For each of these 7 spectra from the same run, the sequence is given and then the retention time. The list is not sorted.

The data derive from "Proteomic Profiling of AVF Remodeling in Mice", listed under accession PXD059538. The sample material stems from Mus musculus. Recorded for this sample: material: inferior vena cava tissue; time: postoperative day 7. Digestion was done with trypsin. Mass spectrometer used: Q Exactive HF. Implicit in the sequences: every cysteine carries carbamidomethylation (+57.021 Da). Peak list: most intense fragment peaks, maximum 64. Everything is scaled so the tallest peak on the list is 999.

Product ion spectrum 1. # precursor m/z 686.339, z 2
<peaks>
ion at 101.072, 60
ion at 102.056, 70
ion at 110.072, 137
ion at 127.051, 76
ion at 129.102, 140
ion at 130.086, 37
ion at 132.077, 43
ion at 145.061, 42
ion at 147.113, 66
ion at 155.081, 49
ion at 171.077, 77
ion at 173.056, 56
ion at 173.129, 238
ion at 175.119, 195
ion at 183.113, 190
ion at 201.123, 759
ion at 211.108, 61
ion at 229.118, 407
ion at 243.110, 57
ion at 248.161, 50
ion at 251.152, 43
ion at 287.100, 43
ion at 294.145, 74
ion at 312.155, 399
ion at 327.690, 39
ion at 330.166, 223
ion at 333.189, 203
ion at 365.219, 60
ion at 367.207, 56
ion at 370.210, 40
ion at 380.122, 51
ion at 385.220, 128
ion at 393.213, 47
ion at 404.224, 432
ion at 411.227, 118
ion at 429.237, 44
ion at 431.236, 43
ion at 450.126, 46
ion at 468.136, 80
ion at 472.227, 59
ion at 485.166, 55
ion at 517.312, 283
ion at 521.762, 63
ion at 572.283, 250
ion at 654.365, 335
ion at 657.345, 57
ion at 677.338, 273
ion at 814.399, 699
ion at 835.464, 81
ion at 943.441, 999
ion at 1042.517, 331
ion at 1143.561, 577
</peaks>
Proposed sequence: EVTVECHIAGTR
Posterior probability: 0.99
Annotated peaks: 175.119 is y1 | 333.189 is y3 | 404.224 is y4 | 517.312 is y5 | 654.365 is y6 | 327.690 is y6++ | 814.399 is y7 | 943.441 is y8 | 472.227 is y8++ | 1042.517 is y9 | 521.762 is y9++ | 1143.561 is y10 | 572.283 is y10++ | 229.118 is b2 | 330.166 is b3 | 429.237 is b4 | 211.108 is b2-H2O | 312.155 is b3-H2O | 411.227 is b4-H2O | 102.056 is a1 | 201.123 is a2 | 677.338 is precursor-H2O++ | 251.152 is int. HI | 110.072 is immonium H
tR = 46.2 min

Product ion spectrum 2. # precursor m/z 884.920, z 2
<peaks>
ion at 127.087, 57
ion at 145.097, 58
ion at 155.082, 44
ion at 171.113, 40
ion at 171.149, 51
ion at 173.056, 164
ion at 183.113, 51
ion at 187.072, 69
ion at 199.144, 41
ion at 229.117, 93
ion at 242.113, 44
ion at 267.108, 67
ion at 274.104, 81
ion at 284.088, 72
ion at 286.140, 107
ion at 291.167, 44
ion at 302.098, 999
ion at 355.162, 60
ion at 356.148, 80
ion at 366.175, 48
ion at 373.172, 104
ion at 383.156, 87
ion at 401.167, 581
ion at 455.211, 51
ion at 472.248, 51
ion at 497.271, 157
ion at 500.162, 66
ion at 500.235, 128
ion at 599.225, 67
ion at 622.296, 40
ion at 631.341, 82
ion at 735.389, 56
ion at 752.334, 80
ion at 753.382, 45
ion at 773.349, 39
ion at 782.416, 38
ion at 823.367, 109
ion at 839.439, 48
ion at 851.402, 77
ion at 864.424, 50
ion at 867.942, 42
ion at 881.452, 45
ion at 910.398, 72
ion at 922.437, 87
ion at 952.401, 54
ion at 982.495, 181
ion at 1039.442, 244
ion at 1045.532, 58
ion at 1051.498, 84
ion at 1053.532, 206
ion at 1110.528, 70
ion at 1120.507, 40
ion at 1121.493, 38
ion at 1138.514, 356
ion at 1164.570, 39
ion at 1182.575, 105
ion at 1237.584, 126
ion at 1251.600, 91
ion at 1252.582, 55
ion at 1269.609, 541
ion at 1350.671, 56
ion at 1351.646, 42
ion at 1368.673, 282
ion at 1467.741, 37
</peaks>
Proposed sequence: DGEVVSEATQQQHEVL
Posterior probability: 0.99
Annotated peaks: 497.271 is y4 | 753.382 is y6 | 881.452 is y7 | 982.495 is y8 | 1053.532 is y9 | 1182.575 is y10 | 1269.609 is y11 | 1368.673 is y12 | 1467.741 is y13 | 173.056 is b2 | 302.098 is b3 | 401.167 is b4 | 500.235 is b5 | 864.424 is y7-NH3 | 1164.570 is y10-H2O | 1251.600 is y11-H2O | 1252.582 is y11-NH3 | 1350.671 is y12-H2O | 1351.646 is y12-NH3 | 284.088 is b3-H2O | 383.156 is b4-H2O | 274.104 is a3 | 373.172 is a4 | 171.149 is int. VV-CO | 187.072 is int. GE | 199.144 is int. VV | 229.117 is int. EV | 267.108 is int. HE | 286.140 is int. GEV | 366.175 is int. HEV
tR = 78.9 min

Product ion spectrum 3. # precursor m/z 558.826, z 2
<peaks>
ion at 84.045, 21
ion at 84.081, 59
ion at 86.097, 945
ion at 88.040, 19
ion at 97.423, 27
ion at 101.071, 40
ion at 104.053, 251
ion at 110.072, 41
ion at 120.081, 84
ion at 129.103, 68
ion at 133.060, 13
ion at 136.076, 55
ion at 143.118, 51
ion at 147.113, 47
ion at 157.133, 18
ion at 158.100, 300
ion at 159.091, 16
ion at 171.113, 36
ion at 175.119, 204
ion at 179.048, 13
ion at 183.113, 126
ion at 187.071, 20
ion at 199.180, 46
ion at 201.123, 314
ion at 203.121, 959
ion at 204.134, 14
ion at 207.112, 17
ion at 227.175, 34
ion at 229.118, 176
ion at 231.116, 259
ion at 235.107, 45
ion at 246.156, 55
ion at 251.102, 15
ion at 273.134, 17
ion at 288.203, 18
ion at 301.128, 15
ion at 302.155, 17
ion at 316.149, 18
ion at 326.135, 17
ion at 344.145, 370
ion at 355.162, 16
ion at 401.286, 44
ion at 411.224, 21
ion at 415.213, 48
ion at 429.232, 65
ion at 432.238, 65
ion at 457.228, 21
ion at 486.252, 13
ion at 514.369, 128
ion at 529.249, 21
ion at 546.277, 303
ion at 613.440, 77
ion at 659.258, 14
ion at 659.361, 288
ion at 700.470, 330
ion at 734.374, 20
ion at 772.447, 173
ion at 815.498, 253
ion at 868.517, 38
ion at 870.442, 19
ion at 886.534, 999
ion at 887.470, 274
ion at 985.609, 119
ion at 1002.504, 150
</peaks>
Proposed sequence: MVADSVLLLR
Posterior probability: 0.99
Annotated peaks: 175.119 is y1 | 288.203 is y2 | 401.286 is y3 | 514.369 is y4 | 613.440 is y5 | 700.470 is y6 | 815.498 is y7 | 886.534 is y8 | 985.609 is y9 | 231.116 is b2 | 302.155 is b3 | 868.517 is y8-H2O | 203.121 is a2 | 143.118 is int. VA-CO | 171.113 is int. VA | 187.071 is int. AD | 199.180 is int. LL-CO | 227.175 is int. LL | 86.097 is immonium L/I | 88.040 is immonium D | 104.053 is immonium M
tR = 114.5 min

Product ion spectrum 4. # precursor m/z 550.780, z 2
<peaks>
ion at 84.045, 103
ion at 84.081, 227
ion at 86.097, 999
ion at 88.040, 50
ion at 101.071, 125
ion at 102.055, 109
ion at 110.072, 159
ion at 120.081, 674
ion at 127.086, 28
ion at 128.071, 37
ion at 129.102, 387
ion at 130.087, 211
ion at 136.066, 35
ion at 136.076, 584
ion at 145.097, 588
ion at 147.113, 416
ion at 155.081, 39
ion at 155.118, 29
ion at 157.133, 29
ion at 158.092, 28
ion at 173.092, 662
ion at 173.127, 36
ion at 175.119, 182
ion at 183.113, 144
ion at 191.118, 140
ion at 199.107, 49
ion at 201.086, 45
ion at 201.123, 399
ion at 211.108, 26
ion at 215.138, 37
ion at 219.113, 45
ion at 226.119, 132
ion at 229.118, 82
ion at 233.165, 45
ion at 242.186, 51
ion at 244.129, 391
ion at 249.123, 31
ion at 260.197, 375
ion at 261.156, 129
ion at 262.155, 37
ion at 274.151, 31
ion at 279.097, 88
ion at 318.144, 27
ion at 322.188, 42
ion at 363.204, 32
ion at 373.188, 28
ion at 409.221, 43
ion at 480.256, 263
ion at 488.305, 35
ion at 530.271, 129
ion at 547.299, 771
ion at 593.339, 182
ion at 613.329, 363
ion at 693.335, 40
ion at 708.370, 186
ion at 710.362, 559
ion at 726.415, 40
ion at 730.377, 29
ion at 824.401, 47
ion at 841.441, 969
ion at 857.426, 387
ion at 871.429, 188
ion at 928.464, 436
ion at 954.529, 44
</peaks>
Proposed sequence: TAAFYPQFR
Posterior probability: 0.99
Annotated peaks: 175.119 is y1 | 322.188 is y2 | 547.299 is y4 | 274.151 is y4++ | 710.362 is y5 | 857.426 is y6 | 928.464 is y7 | 173.092 is b2 | 244.129 is b3 | 158.092 is y1-NH3 | 530.271 is y4-NH3 | 693.335 is y5-NH3 | 155.081 is b2-H2O | 226.119 is b3-H2O | 373.188 is b4-H2O | 145.097 is a2 | 191.118 is int. AF-CO | 219.113 is int. AF | 84.045 is immonium Q-NH3 | 101.071 is immonium Q | 120.081 is immonium F | 136.076 is immonium Y
tR = 90.1 min

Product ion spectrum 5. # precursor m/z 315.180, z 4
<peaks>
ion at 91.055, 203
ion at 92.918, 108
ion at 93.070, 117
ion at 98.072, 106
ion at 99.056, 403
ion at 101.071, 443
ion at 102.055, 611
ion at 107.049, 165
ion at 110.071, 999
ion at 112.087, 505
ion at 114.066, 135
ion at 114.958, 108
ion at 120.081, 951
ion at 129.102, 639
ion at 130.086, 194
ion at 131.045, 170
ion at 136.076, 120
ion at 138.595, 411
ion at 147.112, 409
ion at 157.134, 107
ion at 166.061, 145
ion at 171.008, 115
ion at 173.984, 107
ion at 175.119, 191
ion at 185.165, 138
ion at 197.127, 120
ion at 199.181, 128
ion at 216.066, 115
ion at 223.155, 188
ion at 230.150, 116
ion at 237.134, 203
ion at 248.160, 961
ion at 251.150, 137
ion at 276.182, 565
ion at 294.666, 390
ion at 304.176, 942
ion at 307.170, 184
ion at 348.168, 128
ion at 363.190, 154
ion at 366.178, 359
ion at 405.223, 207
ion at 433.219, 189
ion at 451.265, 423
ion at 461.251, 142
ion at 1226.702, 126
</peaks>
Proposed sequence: RFELVHIDTK
Posterior probability: 0.99
Annotated peaks: 147.112 is y1 | 248.160 is y2 | 363.190 is y3 | 307.170 is y5++ | 304.176 is b2 | 433.219 is b3 | 129.102 is y1-H2O | 130.086 is y1-NH3 | 230.150 is y2-H2O | 276.182 is a2 | 405.223 is a3 | 223.155 is int. HI-CO | 237.134 is int. VH | 251.150 is int. HI | 366.178 is int. HID | 102.055 is immonium E | 110.071 is immonium H | 112.087 is immonium R-NH3 | 120.081 is immonium F
tR = 74.9 min

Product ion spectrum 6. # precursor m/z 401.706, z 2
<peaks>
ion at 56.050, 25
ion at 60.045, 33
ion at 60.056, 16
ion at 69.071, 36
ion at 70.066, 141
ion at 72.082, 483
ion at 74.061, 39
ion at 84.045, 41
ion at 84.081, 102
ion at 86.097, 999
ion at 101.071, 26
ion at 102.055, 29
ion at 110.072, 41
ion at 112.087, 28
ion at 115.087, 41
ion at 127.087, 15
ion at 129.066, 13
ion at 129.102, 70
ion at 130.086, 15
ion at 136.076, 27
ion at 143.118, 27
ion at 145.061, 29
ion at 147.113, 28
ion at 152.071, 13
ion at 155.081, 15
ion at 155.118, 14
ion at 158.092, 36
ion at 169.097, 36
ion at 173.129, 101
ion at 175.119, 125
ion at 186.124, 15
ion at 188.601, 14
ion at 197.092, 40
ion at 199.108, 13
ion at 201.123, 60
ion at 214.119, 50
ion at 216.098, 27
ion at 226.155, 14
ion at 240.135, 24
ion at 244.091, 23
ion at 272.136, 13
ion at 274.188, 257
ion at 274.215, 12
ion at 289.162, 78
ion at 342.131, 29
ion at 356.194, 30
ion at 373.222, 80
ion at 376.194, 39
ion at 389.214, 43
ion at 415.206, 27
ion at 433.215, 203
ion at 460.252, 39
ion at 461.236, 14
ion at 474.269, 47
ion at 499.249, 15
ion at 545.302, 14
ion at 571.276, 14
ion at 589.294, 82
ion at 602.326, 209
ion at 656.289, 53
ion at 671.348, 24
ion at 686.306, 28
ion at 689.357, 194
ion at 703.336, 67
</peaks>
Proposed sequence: VNEADVR
Posterior probability: 0.99
Annotated peaks: 175.119 is y1 | 274.188 is y2 | 389.214 is y3 | 460.252 is y4 | 589.294 is y5 | 703.336 is y6 | 214.119 is b2 | 158.092 is y1-NH3 | 686.306 is y6-NH3 | 197.092 is b2-NH3 | 186.124 is a2 | 72.082 is immonium V | 84.045 is immonium E-H2O | 102.055 is immonium E | 112.087 is immonium R-NH3
tR = 22.7 min

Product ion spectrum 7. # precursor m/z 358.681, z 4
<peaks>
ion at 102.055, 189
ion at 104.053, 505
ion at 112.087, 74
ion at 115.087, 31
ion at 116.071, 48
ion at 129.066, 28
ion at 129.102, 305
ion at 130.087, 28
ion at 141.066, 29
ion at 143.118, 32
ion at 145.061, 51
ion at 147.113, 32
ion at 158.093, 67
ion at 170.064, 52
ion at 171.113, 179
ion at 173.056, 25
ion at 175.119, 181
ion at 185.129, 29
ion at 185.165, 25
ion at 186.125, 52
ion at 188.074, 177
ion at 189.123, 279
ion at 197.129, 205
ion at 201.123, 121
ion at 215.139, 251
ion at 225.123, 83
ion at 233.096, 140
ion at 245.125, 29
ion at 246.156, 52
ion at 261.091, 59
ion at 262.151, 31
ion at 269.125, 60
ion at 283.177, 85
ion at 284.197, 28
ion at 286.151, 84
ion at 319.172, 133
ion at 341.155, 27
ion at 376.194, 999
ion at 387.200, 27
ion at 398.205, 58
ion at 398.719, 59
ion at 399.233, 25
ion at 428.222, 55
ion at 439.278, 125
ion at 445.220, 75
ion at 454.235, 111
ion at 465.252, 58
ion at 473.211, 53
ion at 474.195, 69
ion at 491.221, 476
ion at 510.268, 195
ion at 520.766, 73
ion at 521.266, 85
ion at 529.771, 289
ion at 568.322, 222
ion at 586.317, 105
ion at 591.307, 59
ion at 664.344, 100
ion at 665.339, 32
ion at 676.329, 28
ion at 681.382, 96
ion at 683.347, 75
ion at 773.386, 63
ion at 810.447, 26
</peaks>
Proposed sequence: MELERPGKDGGSR
Posterior probability: 0.99
Annotated peaks: 175.119 is y1 | 262.151 is y2 | 319.172 is y3 | 376.194 is y4 | 491.221 is y5 | 773.386 is y8 | 387.200 is y8++ | 465.252 is y9++ | 529.771 is y10++ | 586.317 is y11++ | 261.091 is b2 | 158.093 is y1-NH3 | 245.125 is y2-NH3 | 473.211 is y5-H2O | 474.195 is y5-NH3 | 520.766 is y10-H2O++ | 233.096 is a2 | 145.061 is int. GS | 173.056 is int. DG | 186.125 is int. GK | 283.177 is int. PGK | 286.151 is int. ER | 398.205 is int. PGKD | 399.233 is int. LER | 439.278 is int. RPGK | 102.055 is immonium E | 104.053 is immonium M | 112.087 is immonium R-NH3 | 521.266 is y10-H2O++ 13C
tR = 31.9 min